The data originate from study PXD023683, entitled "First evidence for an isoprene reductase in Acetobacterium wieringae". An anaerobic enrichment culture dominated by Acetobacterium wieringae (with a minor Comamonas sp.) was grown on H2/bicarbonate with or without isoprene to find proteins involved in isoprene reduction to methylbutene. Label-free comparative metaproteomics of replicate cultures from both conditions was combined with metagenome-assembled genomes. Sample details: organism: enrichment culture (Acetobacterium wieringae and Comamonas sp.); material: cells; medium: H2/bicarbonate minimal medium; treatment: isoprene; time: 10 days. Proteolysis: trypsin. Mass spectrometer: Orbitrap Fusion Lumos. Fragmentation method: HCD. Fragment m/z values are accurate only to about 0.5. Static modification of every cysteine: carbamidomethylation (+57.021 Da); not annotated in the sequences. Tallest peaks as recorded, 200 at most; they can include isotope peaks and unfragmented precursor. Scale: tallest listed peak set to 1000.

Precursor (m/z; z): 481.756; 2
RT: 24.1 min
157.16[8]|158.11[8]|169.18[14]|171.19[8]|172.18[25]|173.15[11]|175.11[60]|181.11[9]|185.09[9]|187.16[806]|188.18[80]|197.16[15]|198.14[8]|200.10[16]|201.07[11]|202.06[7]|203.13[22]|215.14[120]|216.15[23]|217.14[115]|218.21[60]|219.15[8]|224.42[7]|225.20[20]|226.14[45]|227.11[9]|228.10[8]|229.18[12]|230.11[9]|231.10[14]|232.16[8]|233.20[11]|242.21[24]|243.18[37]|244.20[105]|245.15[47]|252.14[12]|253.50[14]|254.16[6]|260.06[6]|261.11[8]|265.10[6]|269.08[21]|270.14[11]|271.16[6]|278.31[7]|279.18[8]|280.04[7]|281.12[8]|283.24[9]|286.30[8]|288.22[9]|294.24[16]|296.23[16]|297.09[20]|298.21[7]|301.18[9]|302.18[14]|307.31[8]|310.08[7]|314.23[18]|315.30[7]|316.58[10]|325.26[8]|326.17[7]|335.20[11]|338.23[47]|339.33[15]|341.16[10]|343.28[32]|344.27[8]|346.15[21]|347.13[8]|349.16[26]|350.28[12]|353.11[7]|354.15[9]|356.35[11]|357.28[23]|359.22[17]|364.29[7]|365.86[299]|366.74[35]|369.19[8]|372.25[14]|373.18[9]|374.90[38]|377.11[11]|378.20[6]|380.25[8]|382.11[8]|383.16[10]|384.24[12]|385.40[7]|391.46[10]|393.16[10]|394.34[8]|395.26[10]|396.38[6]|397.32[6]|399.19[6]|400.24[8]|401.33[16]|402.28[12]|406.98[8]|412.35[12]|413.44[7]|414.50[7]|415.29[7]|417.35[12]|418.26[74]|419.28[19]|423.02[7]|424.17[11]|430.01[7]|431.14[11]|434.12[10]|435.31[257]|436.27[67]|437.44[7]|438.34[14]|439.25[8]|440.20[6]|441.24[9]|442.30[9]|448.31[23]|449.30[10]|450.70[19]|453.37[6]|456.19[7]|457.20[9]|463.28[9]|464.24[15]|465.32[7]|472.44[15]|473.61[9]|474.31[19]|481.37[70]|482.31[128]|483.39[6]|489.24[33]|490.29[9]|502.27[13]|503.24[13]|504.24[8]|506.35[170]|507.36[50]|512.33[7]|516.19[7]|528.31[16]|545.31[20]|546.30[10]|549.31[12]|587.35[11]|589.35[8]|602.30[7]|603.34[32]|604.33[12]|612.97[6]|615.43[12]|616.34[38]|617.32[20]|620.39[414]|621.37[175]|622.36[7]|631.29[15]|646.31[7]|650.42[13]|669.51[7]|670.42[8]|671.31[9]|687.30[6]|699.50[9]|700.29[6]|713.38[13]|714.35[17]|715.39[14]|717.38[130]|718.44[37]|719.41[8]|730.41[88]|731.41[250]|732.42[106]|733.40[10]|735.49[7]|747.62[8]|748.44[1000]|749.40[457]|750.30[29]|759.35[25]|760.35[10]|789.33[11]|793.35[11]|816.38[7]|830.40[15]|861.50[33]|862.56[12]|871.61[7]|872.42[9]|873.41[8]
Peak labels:
- y1, 175.11
- y2, 338.23
- y3, 435.31
- y4, 506.35
- y5, 620.39
- y6, 748.44
- y6²⁺, 374.90
- y7, 861.50
- b2, 215.14
- b3, 343.28
- y3-NH3, 418.26
- y4-NH3, 489.24
- y5-NH3, 603.34
- y6-H2O, 730.41
- y6-NH3, 731.41
- a2, 187.16
- y3-NH3+i, 419.28
- y3+i, 436.27
- y4-NH3+i, 490.29
- y4+i, 507.36
- y5-NH3+i, 604.33
- y5+i, 621.37
- y6-NH3+i, 732.42
- y6+i, 749.40
- y7+i, 862.56
First choice: TIQNAPYR - 99%
Formula: C42H67N13O13; Observed mass: 961.497 Da; Stretches of unproven order: none